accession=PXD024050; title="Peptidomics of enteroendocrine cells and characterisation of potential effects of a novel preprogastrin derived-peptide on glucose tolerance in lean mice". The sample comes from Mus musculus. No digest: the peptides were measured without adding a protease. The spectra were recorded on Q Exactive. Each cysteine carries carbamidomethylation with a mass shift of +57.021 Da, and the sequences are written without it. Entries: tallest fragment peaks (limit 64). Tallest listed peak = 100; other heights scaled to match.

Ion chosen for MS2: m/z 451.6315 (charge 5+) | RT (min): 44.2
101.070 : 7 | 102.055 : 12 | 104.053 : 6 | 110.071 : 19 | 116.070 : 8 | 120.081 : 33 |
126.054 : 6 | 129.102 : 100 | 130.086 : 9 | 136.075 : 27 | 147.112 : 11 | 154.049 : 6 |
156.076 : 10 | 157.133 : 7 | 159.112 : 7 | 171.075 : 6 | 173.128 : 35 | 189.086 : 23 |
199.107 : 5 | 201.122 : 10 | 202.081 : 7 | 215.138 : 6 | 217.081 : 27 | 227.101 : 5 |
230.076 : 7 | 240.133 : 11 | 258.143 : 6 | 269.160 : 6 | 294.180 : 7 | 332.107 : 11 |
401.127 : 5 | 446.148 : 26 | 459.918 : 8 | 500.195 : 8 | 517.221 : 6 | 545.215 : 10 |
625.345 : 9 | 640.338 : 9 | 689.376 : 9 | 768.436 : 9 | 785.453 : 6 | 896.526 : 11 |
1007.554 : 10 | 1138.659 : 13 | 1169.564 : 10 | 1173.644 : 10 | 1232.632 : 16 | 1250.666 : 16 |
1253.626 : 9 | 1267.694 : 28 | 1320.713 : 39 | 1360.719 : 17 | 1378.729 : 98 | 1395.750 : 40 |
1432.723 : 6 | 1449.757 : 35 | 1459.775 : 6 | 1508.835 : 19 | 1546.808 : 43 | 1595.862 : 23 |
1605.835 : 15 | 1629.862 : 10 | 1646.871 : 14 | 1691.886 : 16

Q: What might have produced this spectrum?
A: SEDNVNSLQELEKKINHEK, probability 99%

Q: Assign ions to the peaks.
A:
y1 147.11
y5 640.34
y6 768.44
y7 896.53
y9 1138.66
y10 1267.69
y11 1395.75
y12 1508.84
y13 1595.86
b2 217.08
b3 332.11
b4 446.15
b5 545.22
y1-H2O 129.10
y1-NH3 130.09
y2-H2O 258.14
y8-H2O 1007.55
y10-NH3 1250.67
y10-H2O^2 625.35
y11-NH3 1378.73
y11-H2O^2 689.38
y14-H2O 1691.89
a2 189.09
a5 517.22
int SL-CO 173.13
int SL 201.12
int NS 202.08
int DN 230.08
immonium Q 101.07
immonium E 102.06
immonium H 110.07

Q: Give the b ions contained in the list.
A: b2, b3, b4 and b5.

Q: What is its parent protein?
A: Serpin B12 (Serpinb12, Q9D7P9), residues 280 to 298.

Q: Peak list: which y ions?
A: y1, y5, y6, y7, y9, y10, y11, y12 and y13.

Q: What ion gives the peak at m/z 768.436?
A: m/z 768.436 is y6: the last 6 residues (KINHEK), charge 1+.